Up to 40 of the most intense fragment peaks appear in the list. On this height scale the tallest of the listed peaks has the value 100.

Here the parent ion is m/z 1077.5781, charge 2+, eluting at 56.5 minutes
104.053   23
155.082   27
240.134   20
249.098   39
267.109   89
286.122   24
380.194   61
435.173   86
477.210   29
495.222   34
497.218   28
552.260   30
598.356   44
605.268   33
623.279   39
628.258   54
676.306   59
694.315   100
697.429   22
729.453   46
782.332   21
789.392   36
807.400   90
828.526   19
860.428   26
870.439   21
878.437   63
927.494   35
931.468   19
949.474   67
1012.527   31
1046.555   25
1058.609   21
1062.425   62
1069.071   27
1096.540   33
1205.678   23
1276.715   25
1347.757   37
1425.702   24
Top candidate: EHLDQAIAAFTEVGKELGII
Estimated confidence: 99%
Mods: none; Precursor mass error: +2.2 ppm; Protein: 2-amino-3-ketobutyrate coenzyme A ligase (kbl, F0RGP3); Observed mass: 2153.142 Da
Ion assignments: 249.098 b2-H2O, 267.109 b2, 380.194 b3, 477.210 b4-H2O, 495.222 b4, 605.268 b5-H2O, 623.279 b5, 676.306 b6-H2O, 694.315 b6, 729.453 y7, 789.392 b7-H2O, 807.400 b7, 828.526 y8, 860.428 b8-H2O, 870.439 b16²⁺, 878.437 b8, 931.468 b9-H2O, 949.474 b9, 1058.609 y10, 1069.071 prec-NH3²⁺, 1096.540 b10, 1205.678 y11, 1276.715 y12, 1347.757 y13, 1425.702 b13

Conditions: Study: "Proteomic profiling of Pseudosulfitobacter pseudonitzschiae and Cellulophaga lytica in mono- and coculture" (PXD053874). Species in the dataset: Cellulophaga lytica and Pseudosulfitobacter pseudonitzschiae. The study examines how coculture on agar affects the proteomes of the marine bacteria Pseudosulfitobacter pseudonitzschiae SW and Cellulophaga lytica PlyA2, which interact through microbial hitchhiking. Monocultures of each strain and cocultures were grown on rich marine agar, with four biological replicate plates per condition, and analysed by label-free shotgun proteomics. The sample: material: cells from agar colonies; medium: RMAR agar (1.2% agar). Cleavage enzyme: trypsin. Instrument used: Orbitrap Exploris 480. Fragmentation used: HCD.